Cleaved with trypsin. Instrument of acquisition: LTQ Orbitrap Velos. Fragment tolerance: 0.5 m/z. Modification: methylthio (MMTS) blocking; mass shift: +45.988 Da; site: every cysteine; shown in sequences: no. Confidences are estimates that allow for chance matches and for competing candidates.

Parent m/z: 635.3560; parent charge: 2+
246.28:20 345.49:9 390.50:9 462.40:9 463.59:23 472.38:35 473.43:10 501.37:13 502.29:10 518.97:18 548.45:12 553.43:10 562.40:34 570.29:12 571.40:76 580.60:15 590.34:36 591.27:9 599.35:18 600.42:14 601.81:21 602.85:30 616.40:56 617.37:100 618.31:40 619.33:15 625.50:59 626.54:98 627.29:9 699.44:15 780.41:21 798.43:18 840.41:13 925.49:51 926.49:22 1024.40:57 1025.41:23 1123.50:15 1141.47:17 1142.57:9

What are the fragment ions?
246.28 y(2), 463.59 y(8) 2+, 472.38 y(4), 473.43 y(4) 13C, 518.97 y(9)-H2O 2+, 562.40 b(10) 2+ or y(10)-H2O 2+, 571.40 y(5), 626.54 parent-H2O 2+, 699.44 y(6) or b(6), 780.41 b(7)-H2O, 798.43 b(7), 925.49 y(8), 926.49 y(8) 13C, 1024.40 b(9), 1025.41 b(9) 13C, 1123.50 b(10), 1141.47 y(10), 1142.57 y(10) 13C

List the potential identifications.
KSEPEKVPEVK, 99%

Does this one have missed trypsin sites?
Missed cleavage count: 2; located after K1 and K6.

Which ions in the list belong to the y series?
y2, y4, y5, y8 and y10.